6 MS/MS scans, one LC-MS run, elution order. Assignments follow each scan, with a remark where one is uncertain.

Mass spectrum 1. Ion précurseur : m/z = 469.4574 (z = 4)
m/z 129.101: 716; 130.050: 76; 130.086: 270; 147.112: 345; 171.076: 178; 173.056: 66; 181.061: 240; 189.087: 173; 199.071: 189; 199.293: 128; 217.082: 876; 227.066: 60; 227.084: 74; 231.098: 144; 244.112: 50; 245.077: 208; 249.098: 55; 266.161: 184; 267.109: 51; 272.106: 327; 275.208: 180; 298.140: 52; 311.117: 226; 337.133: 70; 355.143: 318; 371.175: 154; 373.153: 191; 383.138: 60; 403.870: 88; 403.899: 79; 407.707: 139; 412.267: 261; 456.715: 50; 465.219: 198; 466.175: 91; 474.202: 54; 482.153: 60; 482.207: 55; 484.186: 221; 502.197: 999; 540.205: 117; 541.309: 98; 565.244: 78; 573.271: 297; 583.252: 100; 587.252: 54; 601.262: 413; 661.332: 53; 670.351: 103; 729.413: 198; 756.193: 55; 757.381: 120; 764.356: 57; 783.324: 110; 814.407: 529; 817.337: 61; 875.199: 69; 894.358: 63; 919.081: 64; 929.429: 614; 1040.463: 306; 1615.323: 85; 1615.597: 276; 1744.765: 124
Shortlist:
1) C[Pyro-carbamidomethyl]KTEVTDEDGSEEHKK | 75%
2) other | 25%
Precursor neutral mass: 1873.800 Da
Annotation: 129.101 is y1-H2O+, 130.086 is y1-NH3+, 147.112 is y1+, 173.056 is DG internal, 189.087 is TD-CO internal, 199.071 is TD-H2O internal, 217.082 is TD internal, 227.066 is DE-H2O internal, 231.098 is TE internal, 244.112 is a2+, 245.077 is DE internal, 249.098 is EH-H2O internal, 266.161 is HK internal, 267.109 is EH internal, 272.106 is b2+, 275.208 is y2+, 355.143 is b3-H2O+, 373.153 is b3+, 407.707 is y7++, 412.267 is y3+, 465.219 is y8++, 474.202 is a4+, 484.186 is b4-H2O+, 502.197 is b4+, 541.309 is y4+, 573.271 is a5+, 583.252 is b5-H2O+, 587.252 is y10++, 601.262 is b5+, 670.351 is y5+, 757.381 is y6+, 814.407 is y7+, 817.337 is b7+, 929.429 is y8+, 1040.463 is y9-H2O+

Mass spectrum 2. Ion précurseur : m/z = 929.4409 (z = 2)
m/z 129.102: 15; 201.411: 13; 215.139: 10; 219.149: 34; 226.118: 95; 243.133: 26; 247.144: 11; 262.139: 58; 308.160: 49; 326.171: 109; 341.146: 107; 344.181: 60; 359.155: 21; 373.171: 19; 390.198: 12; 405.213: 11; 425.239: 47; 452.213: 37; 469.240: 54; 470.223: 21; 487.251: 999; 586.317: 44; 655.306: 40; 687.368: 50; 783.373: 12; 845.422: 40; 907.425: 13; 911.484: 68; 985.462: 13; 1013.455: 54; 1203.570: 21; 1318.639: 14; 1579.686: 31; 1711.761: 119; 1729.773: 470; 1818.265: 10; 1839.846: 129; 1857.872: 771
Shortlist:
1) VFSAVEQTEGNRGNAEK plus a sodium ion in place of a proton (+21.982 Da), site not determined | 40%
2) other | 60%
Precursor neutral mass: 1856.867 Da
Annotation: 129.102 is y1-H2O+, 219.149 is a2+, 247.144 is b2+, 405.213 is b4+, 655.306 is b6+, 845.422 is y8+, 985.462 is a9+, 1013.455 is b9+, 1203.570 is y11+, 1711.761 is b16+, 1857.872 is precursor+

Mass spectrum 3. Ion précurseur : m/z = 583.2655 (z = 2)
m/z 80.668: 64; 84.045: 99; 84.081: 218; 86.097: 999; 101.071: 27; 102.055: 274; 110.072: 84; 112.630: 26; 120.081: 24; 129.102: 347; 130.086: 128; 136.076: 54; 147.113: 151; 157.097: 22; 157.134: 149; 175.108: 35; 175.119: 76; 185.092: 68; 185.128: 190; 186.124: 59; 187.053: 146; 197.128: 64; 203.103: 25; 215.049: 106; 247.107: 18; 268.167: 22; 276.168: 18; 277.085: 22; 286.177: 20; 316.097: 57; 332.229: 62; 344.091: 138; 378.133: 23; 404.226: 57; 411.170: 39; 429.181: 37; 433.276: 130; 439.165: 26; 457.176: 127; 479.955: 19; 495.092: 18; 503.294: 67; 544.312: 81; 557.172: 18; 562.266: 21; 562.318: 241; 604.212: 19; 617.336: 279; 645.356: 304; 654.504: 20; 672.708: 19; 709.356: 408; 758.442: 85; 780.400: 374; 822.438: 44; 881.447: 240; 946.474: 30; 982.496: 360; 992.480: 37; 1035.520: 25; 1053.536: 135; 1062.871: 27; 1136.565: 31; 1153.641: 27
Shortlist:
1) C[Pyro-carbamidomethyl]AELM[Oxidation]ETGKK | 75%
2) other | 25%
Precursor neutral mass: 1164.516 Da
Annotation: 84.045 is imm E-H2O, 84.081 is imm K-NH3, 86.097 is imm L/I, 102.055 is imm E, 129.102 is y1-H2O+, 130.086 is y1-NH3+, 147.113 is y1+, 187.053 is a2+, 215.049 is b2+, 316.097 is a3+, 332.229 is y3+, 344.091 is b3+, 378.133 is M[Oxidation]ET internal, 429.181 is a4+, 433.276 is y4+, 439.165 is b4-H2O+, 457.176 is b4+, 544.312 is y5-H2O+, 562.318 is y5+, 604.212 is b5+, 645.356 is y6-CH4SO+, 709.356 is y6+, 758.442 is y7-CH4SO+, 822.438 is y7+

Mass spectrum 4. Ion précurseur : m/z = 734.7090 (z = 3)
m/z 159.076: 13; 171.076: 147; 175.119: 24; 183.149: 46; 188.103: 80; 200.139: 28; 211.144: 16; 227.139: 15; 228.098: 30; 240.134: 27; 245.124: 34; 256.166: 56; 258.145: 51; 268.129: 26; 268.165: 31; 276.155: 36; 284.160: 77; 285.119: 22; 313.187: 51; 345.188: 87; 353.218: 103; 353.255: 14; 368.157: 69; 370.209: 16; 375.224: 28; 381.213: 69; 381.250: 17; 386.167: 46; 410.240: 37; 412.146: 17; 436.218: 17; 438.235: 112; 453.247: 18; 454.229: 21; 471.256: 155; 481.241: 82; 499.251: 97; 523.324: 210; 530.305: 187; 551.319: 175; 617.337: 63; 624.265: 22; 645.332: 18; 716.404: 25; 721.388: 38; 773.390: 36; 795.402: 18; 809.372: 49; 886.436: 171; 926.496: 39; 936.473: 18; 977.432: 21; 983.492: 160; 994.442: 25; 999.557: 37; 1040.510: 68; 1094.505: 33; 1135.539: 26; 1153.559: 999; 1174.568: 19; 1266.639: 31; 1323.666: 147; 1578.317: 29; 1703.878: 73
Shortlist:
1) TGGP[Oxidation]GIP[Oxidation]GPIGLP[Oxidation]GPP[Oxidation]GADGKP[Oxidation]GR | 70%
2) other | 30%
Precursor neutral mass: 2201.105 Da
Annotation: 159.076 is b2+, 171.076 is GP[Oxidation] internal, 175.119 is y1+, 183.149 is PI-CO internal, 188.103 is a3+, 211.144 is PI internal, 227.139 is IP[Oxidation] internal, 228.098 is GGP[Oxidation] internal, 268.129 is P[Oxidation]GP internal, 268.165 is GPI internal, 284.160 is P[Oxidation]GI internal, 285.119 is GGP[Oxidation]G internal, 345.188 is y3+, 368.157 is b5-H2O+, 381.213 is IP[Oxidation]GP internal, 381.250 is PIGL internal, 386.167 is b5+, 438.235 is P[Oxidation]GPIG internal, 454.229 is P[Oxidation]GIP[Oxidation]G internal, 471.256 is a6+, 481.241 is b6-H2O+, 499.251 is b6+, 530.305 is y5+, 551.319 is P[Oxidation]GPIGL internal, 645.332 is y6+, 773.390 is y8+, 886.436 is y9+, 936.473 is b11+, 983.492 is y10+, 1040.510 is y11+, 1135.539 is y12-H2O+, 1153.559 is y12+, 1266.639 is y13+, 1323.666 is y14+, 1703.878 is y18+

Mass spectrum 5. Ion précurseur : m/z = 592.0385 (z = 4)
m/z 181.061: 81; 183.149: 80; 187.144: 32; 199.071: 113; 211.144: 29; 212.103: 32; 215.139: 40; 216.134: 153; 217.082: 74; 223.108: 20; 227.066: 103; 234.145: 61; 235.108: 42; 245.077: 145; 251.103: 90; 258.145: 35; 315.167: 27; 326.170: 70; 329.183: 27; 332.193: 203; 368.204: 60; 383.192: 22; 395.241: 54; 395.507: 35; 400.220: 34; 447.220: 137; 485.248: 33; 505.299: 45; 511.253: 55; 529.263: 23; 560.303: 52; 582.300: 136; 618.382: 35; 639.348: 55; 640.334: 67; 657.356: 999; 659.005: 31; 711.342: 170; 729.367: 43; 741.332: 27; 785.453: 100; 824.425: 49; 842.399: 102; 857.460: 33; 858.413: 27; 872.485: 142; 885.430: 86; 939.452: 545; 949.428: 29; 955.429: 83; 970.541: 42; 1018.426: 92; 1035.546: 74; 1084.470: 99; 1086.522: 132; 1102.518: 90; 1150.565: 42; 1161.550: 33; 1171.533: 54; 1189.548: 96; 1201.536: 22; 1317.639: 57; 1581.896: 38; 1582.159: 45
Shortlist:
1) EDFPNRVDELDYSKPIDGQK | 99%
Error: +0.6 ppm; Backbone bonds with an ion: 10 of 19; From protein: Succinate dehydrogenase [ubiquinone] flavoprotein subunit, mitochondrial (G4LY63); Precursor neutral mass: 2364.125 Da
Annotation: 183.149 is PI-CO internal, 211.144 is PI internal, 212.103 is PN internal, 216.134 is SK internal, 217.082 is a2+, 223.108 is YS-CO internal, 227.066 is b2-H2O+, 245.077 is b2+, 251.103 is YS internal, 258.145 is y2-NH3+, 315.167 is y3-NH3+, 326.170 is PID internal, 329.183 is y6++, 332.193 is y3+, 368.204 is PNR internal, 383.192 is PIDG internal, 447.220 is y4+, 485.248 is NRVD internal, 511.253 is PIDGQ internal, 560.303 is y5+, 582.300 is PNRVD internal, 639.348 is y6-H2O+, 640.334 is y6-NH3+, 657.356 is y6+, 711.342 is PNRVDE internal, 741.332 is b6-H2O+, 785.453 is y7+, 858.413 is b7+, 872.485 is y8+, 955.429 is b8-H2O+, 1035.546 is y9+, 1084.470 is b9-H2O+, 1150.565 is y10+

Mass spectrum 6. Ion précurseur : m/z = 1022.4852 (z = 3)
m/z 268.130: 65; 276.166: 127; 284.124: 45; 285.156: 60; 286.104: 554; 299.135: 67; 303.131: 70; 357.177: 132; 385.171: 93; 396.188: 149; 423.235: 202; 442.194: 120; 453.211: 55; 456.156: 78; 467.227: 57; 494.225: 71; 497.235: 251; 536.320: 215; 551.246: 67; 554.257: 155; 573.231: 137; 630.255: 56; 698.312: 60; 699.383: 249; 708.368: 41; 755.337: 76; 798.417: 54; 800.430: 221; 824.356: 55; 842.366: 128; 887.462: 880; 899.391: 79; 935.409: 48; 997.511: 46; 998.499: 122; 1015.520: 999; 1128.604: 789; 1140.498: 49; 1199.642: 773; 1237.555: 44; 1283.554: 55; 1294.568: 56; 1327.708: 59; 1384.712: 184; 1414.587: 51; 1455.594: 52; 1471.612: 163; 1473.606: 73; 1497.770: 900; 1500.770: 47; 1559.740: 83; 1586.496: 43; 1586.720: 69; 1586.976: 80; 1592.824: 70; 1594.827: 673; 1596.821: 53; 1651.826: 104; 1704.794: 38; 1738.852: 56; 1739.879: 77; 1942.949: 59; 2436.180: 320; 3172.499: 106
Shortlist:
1) GMP[Oxidation]GDVGPP[Oxidation]GPEGFSGPP[Oxidation]GQALQSTYLFTR | 50%
2) GMP[Oxidation]GDVGPPGP[Oxidation]EGFSGPP[Oxidation]GQALQSTYLFTR | 10%
3) GM[Oxidation]PGDVGPP[Oxidation]GPEGFSGPP[Oxidation]GQALQSTYLFTR | 10%
4) other | 30%
Same sequence; the site is what is uncertain.
Precursor neutral mass: 3064.434 Da
Annotation (first sequence): 268.130 is GPP[Oxidation] internal, 276.166 is y2+, 284.124 is GPE internal, 286.104 is P[Oxidation]GD internal, 299.135 is P[Oxidation]GQ internal, 385.171 is P[Oxidation]GDV internal, 396.188 is PP[Oxidation]GQ internal, 423.235 is y3+, 442.194 is P[Oxidation]GDVG internal, 456.156 is b5-H2O+, 467.227 is PP[Oxidation]GQA internal, 494.225 is PP[Oxidation]GPE internal, 536.320 is y4+, 551.246 is PP[Oxidation]GPEG internal, 573.231 is b6+, 630.255 is b7+, 699.383 is y5+, 800.430 is y6+, 887.462 is y7+, 997.511 is y8-H2O+, 998.499 is y8-NH3+, 1015.520 is y8+, 1128.604 is y9+, 1199.642 is y10+, 1327.708 is y11+, 1384.712 is y12+, 1414.587 is b15+, 1471.612 is b16+, 1497.770 is y13+, 1594.827 is y14+, 1942.949 is y18+, 2436.180 is y23+

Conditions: The sample under study is from Schistosoma mansoni. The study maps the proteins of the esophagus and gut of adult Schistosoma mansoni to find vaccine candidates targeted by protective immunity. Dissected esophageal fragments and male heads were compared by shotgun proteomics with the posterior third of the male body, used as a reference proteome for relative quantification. Recorded for this sample: material: esophageal fragment; time: adult, 45 days after mouse infection. The proteins underwent trypsin digestion.